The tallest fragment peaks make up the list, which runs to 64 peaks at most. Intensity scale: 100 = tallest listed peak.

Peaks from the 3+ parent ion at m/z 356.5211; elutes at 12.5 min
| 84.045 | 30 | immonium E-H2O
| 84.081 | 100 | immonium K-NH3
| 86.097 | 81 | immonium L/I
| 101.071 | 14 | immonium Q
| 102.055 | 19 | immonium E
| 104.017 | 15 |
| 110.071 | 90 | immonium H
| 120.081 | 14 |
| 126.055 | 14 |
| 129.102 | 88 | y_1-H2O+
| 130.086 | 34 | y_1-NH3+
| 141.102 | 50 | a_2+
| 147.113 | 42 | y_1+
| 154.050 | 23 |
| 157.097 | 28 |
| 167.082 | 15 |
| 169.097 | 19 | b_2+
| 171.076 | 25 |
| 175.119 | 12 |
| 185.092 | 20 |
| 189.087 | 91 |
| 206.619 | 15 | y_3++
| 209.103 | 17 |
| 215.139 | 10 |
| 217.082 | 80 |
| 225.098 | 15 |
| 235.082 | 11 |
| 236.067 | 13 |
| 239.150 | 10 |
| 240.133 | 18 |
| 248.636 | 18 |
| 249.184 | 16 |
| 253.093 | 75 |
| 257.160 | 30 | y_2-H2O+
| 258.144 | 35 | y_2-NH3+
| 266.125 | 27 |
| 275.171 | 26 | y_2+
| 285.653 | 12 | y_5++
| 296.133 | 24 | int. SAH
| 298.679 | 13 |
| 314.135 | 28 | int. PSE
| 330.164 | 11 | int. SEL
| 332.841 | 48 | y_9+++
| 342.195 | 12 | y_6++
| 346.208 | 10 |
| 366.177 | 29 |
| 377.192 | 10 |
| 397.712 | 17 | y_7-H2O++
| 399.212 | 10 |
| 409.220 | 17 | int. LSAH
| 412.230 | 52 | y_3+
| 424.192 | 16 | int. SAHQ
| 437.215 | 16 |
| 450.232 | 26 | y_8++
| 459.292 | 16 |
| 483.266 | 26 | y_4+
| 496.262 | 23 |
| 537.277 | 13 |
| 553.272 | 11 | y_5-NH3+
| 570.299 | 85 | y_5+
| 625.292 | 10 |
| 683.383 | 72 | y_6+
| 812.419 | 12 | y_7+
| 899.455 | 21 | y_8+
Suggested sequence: APSELSAHQK
Confidence in the match: confident, 99%
Mods: none
Formula: C45H74N14O16
Theoretical neutral mass: 1066.5407 Da
Mass error: +0.7 ppm
Backbone bonds with an ion: 9 of 9
Neutral mass: 1066.541 Da

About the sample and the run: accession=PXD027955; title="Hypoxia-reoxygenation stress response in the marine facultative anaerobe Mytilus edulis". In terms of species, the sample is from Mytilus edulis. Experimental condition: material: digestive gland mitochondria; extract: phosphoprotein enrichment; treatment: hypoxia-reoxygenation (10 min anoxia, 15 min reoxygenation). Enzyme used for proteolysis: trypsin. MS used: Q Exactive.